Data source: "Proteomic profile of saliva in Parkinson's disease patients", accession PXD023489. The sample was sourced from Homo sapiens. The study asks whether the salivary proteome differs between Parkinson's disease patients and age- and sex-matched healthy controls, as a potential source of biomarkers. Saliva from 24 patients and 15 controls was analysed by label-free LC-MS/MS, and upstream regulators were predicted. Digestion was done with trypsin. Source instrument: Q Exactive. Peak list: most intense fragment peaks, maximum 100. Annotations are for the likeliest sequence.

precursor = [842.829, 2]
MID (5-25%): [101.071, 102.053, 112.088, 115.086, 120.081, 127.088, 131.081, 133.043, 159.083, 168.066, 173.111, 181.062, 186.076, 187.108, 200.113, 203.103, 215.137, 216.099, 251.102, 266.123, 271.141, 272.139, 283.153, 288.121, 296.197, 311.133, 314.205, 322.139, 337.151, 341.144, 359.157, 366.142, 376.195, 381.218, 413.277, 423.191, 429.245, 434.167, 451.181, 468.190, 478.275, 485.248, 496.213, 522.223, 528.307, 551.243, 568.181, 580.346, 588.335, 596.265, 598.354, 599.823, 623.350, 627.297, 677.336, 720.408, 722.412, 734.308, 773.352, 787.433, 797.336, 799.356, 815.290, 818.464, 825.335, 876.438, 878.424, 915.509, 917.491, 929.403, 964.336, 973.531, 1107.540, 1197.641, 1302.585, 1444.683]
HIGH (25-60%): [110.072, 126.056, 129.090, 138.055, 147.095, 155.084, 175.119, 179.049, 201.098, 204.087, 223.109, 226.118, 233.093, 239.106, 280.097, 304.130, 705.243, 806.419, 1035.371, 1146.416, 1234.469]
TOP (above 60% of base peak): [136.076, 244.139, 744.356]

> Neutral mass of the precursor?
1683.643 Da, where the mass equals 2 times (m/z − 1.00728).

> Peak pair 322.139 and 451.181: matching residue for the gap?
gap=129.042; residue=glutamate (E); residue mass=129.043

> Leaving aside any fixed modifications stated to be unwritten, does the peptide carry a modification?
Yes. Modification entry: carbamidomethylation on C12 and carbamidomethylation on C14.

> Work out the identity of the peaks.
136.08 is Imm-Y; 233.09 is b2-H2O; 705.24 is y5; 179.05 is y1; 1035.37 is y8; 304.13 is b3-H2O; 1234.47 is y10; 280.10 is y2; 110.07 is Imm-H; 1146.42 is y9-NH3; 223.11 is a2; 964.34 is y7; 101.07 is Imm-Q; 251.10 is b2; 451.18 is b4; 359.16 is int SAEA; 815.29 is y6-H2O; 522.22 is b5; 133.04 is Imm-C(cam); 568.18 is y4; 271.14 is int AQA; 322.14 is b3

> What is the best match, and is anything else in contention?
YSAEAQAMQHQC[+57.0215]TC[+57.0215]
How sure: secure
Other candidates: none

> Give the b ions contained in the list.
b2, b3, b4 and b5.

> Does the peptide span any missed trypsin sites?
No missed sites.

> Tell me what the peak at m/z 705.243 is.
Peak at m/z 705.243, assigned y5: the last 5 residues (HQCTC), charge 1+.